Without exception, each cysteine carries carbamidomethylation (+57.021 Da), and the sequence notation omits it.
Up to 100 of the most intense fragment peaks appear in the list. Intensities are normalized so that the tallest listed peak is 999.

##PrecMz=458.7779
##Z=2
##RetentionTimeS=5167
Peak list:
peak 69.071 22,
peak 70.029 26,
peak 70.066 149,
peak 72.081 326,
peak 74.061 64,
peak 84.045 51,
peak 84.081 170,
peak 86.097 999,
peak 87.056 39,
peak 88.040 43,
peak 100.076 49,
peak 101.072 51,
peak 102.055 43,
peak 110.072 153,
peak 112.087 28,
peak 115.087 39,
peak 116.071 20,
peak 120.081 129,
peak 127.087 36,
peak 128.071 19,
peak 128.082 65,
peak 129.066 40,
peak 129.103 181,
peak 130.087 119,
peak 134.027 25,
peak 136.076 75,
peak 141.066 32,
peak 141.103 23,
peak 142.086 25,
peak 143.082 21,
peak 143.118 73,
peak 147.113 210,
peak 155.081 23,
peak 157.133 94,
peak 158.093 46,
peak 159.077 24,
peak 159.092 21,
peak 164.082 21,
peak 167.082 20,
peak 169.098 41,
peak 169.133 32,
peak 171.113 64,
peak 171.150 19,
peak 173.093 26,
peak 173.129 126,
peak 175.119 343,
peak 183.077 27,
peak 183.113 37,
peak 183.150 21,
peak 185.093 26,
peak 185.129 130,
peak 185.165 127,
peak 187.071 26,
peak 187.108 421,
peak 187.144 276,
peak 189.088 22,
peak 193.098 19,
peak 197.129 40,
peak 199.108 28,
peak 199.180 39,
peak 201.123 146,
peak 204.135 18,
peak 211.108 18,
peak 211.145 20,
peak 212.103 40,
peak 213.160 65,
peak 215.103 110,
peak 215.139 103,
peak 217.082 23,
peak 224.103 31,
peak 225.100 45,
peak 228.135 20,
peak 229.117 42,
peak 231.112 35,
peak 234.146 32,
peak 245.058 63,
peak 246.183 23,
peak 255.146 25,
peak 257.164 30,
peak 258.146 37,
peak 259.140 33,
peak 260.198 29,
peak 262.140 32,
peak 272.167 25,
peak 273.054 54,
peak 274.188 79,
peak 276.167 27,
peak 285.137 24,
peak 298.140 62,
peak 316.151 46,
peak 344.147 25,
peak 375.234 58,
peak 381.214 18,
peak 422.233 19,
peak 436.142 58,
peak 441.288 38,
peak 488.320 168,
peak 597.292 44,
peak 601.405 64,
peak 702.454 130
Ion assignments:
mz,ion
72.081,Imm-V
74.061,Imm-T
86.097,Imm-L/I
88.040,a1
112.087,Imm-R-NH3
158.093,y1-NH3
175.119,y1
187.108,a2
215.103,b2
259.140,y2-NH3
276.167,y2
298.140,b3-H2O
316.151,b3
375.234,y3
488.320,y4
601.405,y5
702.454,y6
Proposed sequence: DVTILVTR (very strong)
Modified residues: none
Calculated monoisotopic mass: 915.5389 Da
Share of listed intensity explained: 40%
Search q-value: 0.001
Observed mass: 915.541 Da

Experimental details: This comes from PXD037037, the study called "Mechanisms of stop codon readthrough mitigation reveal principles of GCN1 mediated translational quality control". The study's record names Caenorhabditis elegans and Homo sapiens. The protein sample was treated with trypsin for digestion. The instrument was Q Exactive HF, and the fragmentation method was HCD.